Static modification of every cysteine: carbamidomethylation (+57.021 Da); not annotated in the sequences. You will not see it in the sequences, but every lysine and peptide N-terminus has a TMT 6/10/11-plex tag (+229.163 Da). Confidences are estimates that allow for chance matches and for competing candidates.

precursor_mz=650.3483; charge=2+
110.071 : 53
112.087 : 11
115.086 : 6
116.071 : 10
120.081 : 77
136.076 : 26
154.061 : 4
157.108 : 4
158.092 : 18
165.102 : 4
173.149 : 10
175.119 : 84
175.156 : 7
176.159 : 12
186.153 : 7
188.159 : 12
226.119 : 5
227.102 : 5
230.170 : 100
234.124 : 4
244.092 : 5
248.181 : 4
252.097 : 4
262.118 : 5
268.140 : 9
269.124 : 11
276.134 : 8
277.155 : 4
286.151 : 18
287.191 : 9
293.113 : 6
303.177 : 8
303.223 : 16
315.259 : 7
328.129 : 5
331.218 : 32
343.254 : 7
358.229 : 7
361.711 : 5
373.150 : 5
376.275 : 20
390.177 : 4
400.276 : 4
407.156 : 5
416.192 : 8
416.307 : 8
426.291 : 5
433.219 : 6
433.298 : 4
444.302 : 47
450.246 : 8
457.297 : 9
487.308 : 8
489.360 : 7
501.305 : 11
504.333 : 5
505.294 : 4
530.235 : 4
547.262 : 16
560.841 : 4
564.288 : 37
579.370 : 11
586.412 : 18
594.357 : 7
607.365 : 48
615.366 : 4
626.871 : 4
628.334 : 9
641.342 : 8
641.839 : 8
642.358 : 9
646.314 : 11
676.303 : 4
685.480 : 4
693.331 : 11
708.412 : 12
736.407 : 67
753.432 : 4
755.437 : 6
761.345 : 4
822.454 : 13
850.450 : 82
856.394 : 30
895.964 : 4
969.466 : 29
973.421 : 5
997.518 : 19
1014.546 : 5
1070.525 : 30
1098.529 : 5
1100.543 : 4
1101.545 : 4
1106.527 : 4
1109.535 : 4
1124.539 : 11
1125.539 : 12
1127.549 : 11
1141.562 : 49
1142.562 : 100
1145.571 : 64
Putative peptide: TLYENFQR, 0.99
Formula: C56[13C]4H91N14[15N]O17
Error: -0.1 ppm
Intensity explained: 55%
Protein match: Long-chain-fatty-acid--CoA ligase 5 (Acsl5, Q8JZR0)
Species: Mus musculus
Precursor neutral mass: 1298.682 Da
Fragment ions:
112.087,imm R-NH3
120.081,imm F
136.076,imm Y
157.108,y1-H2O
158.092,y1-NH3
175.119,y1
230.170,cleaved tag
234.124,int NF-CO
244.092,int EN
262.118,int NF
276.134,int FQ
277.155,int LY
286.151,y2-NH3
293.113,int YE
303.177,y2
303.223,a1
331.218,b1
390.177,int NFQ
407.156,int YEN
416.307,a2
426.291,b2-H2O
433.219,y3-NH3
444.302,b2
450.246,y3
547.262,y4-NH3
564.288,y4
579.370,a3
607.365,b3
641.342,p-H2O 2+
641.839,p-NH3 2+
676.303,y5-NH3
693.331,y5
708.412,a4
736.407,b4
822.454,a5
850.450,b5
856.394,y6
997.518,b6

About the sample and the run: Species of origin: Mus musculus. Protease for the digest: trypsin. Instrument: Orbitrap Exploris 240; fragmentation: HCD.